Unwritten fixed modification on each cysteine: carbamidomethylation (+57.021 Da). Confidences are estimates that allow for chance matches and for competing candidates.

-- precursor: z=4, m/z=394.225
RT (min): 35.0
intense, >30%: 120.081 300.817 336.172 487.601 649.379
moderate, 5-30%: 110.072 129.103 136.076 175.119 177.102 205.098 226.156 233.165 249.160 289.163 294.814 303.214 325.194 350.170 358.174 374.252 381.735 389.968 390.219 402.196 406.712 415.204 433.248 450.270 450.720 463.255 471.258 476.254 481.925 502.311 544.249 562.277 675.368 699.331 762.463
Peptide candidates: {"LYRANGHLFQAKR": "confident"}
Modifications: none | Molecular formula: C71H112N24O17 | Theoretical neutral mass: 1572.8637 Da | Explained intensity: 51% | Bond coverage: 7 of 12 | Protein match: Protein kinase C zeta type (PRKCZ, Q05513) | Position in protein: 125-137 | Taxon: Homo sapiens
Annotated peaks: y1 = 175.119 | y2 = 303.214 | y3 = 374.252 | y4 = 502.311 | y5 = 649.379 | y5(2+) = 325.194 | y6 = 762.463 | y6(2+) = 381.735 | y12(3+) = 487.601 | b7(2+) = 406.712 | b8(2+) = 463.255 | a2 = 249.160 | p-NH3(4+) = 389.968 | imm(H) = 110.072 | imm(F) = 120.081 | imm(Y) = 136.076 | p-NH3(4+) 13C = 390.219

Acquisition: The sample was taken from Homo sapiens. The sample was digested using trypsin. Frag. method: HCD.